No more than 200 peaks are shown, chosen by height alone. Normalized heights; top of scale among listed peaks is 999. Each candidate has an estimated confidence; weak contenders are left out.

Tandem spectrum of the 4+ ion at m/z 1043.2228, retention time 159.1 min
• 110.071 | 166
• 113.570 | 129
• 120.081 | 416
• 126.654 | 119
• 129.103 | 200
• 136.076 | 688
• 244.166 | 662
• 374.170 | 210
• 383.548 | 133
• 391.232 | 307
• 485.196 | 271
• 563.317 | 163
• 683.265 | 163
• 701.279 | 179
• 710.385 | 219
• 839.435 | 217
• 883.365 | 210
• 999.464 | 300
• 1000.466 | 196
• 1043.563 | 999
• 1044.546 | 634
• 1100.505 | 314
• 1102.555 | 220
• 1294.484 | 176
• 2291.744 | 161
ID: (-17.03)-QSTGQDTEAELQDATLALHGLTVEDEGNYTC(+57.02)EFATFPK (confidence 60%)
Matched peaks: 110.071 (Imm-H), 120.081 (Imm-F), 129.103 (y1-H2O), 136.076 (Imm-Y), 244.166 (y2), 391.232 (y3), 485.196 (b5), 563.317 (y5), 683.265 (b7-H2O), 701.279 (b7), 710.385 (y6), 839.435 (y7), 999.464 (y8), 1000.466 (y8 isotope), 1100.505 (y9)

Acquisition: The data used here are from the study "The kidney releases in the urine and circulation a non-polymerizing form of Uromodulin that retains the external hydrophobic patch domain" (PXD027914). The sample is from Homo sapiens. Sample details: material: urine; method: Orbitrap Exploris 480, FAIMS 3 compensation voltages, 180 min gradient. Digest: trypsin. Precursors were fragmented using HCD.